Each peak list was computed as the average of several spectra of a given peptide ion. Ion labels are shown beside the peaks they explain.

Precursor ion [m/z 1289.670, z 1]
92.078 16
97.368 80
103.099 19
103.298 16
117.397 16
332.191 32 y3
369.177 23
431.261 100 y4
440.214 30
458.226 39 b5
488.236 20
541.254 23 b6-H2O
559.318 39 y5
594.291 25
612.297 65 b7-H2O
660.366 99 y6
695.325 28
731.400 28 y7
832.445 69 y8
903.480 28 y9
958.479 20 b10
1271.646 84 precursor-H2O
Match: EASVATATQVQGK [99%]
Modifications: none
Molecular formula: C53H92N16O21
Matched intensity: 70%
Backbone bonds with an ion: 7 of 12
Protein: Bifunctional purine biosynthesis protein PurH (purH, P15639)
Position in protein: 246-258
Taxon: Escherichia coli

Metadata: Sample source (organism): Escherichia coli. Fragmentation was done with HCD.